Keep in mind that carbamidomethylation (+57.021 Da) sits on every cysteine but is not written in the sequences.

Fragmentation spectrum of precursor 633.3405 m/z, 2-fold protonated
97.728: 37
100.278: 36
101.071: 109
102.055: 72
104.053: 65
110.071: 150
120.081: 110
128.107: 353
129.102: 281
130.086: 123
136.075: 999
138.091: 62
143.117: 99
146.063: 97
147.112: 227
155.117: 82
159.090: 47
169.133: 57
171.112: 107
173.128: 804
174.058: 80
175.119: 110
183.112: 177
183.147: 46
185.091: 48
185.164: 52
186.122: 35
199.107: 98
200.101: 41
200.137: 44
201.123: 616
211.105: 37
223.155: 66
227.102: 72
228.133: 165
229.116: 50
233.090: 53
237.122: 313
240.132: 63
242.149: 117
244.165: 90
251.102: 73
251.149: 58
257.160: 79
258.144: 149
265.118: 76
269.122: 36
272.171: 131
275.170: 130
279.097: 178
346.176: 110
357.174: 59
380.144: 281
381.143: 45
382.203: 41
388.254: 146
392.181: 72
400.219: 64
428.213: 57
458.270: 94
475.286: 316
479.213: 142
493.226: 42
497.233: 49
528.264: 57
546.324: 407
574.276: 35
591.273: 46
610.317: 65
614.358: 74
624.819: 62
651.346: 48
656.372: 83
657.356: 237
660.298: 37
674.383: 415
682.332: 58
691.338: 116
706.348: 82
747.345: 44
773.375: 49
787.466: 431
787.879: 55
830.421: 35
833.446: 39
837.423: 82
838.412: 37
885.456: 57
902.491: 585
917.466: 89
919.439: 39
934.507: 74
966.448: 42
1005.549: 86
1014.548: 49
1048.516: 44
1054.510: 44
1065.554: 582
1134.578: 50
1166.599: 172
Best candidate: VTYDIQASLQK
Conf.: very high
Modifications: none | Chemical formula: C56H92N14O19 | Error: +0.1 ppm | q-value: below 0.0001
Marked peaks: 101.07 = Q immonium; 129.10 = y(1)-H2O; 130.09 = y(1)-NH3; 136.08 = Y immonium; 147.11 = y(1); 173.13 = a(2); 183.11 = b(2)-H2O; 200.10 = int(QA); 201.12 = b(2); 229.12 = int(DI); 237.12 = int(TY-CO); 242.15 = int(IQ); 251.10 = int(YD-CO); 257.16 = y(2)-H2O; 258.14 = y(2)-NH3; 265.12 = int(TY); 275.17 = y(2); 279.10 = int(YD); 346.18 = b(3)-H2O; 357.17 = int(DIQ); 380.14 = int(TYD); 388.25 = y(3); 392.18 = int(YDI); 400.22 = int(IQAS); 428.21 = int(DIQA); 475.29 = y(4); 479.21 = b(4); 493.23 = int(TYDI); 546.32 = y(5); 624.82 = precursor-NH3++; 656.37 = y(6)-H2O; 657.36 = y(6)-NH3; 674.38 = y(6); 773.38 = b(7)-H2O; 787.47 = y(7); 902.49 = y(8); 1065.55 = y(9); 1166.60 = y(10)

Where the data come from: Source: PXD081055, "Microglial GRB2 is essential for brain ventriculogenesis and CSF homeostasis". Species: Mus musculus. Sample conditions: material: whole brain; genotype: wild type (Grb2 fl/fl control). Proteins were cut into peptides with trypsin. Fragmentation was carried out by HCD, with Q Exactive Plus as the instrument.